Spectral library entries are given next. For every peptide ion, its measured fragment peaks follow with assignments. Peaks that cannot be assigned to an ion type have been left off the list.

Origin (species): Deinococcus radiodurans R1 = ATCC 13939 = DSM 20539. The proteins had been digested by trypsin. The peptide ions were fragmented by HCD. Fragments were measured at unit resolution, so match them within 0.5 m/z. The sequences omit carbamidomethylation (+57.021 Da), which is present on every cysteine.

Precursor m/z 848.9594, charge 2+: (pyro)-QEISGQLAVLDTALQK
257.19 333 y2-H2O
326.26 449 a3
354.28 637 b3
459.21 336 y4
560.31 625 y5
626.34 426 b6
739.40 427 b7
788.61 999 y7
810.55 808 b8
887.61 727 y8
958.54 500 y9
1071.78 822 y10
How sure: 99%

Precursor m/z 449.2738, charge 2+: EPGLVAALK
102.18 215 a1
129.17 481 y1-H2O
147.23 639 y1
199.10 215 a2
209.18 999 b2-H2O
242.18 272 y2-H2O
260.18 251 y2
331.33 402 y3
402.32 645 y4
501.48 982 y5
671.52 588 y7
672.46 198 y7 iso1
How sure: 99%

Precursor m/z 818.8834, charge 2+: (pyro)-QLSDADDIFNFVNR
175.21 231 y1
197.20 147 a2
225.22 167 b2
272.26 163 y2-NH3
289.23 318 y2
371.26 119 y3-NH3
388.33 265 y3
409.25 263 b4-H2O
427.24 564 b4
428.30 120 b4 iso1
498.31 292 b5
535.43 172 y4
613.34 147 b6
649.39 443 y5
710.43 125 b7-H2O
728.35 238 b7
796.52 999 y6
797.50 234 y6 iso1
909.66 248 y7
1024.69 305 y8
1139.77 403 y9
1140.72 128 y9 iso1
How sure: 99%